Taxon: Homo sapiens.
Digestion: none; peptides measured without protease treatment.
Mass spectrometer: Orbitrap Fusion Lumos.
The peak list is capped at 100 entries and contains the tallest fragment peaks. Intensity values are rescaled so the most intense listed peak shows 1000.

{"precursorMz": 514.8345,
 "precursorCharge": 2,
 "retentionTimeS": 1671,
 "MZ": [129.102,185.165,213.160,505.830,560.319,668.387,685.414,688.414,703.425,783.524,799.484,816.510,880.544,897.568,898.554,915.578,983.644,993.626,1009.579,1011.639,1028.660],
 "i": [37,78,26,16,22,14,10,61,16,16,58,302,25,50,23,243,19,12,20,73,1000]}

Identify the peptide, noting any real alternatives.
LVKKKWNL
Conf.: confident, 99%
Also possible: n/a

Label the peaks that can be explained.
185.165 (a2) | 213.160 (b2) | 505.830 (precursor-H2O++) | 560.319 (y4) | 688.414 (y5) | 783.524 (b6) | 799.484 (y6-NH3) | 816.510 (y6) | 880.544 (b7-NH3) | 897.568 (b7) | 898.554 (y7-NH3) | 915.578 (y7) | 1028.660 (precursor)

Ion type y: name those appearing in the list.
y4, y5, y6 and y7.

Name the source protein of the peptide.
Probable ATP-dependent RNA helicase DDX5 (DDX5, P17844), residues 41 to 48.

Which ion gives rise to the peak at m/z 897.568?
m/z 897.568: b7, the first 7 residues (LVKKKWN), charge 1+.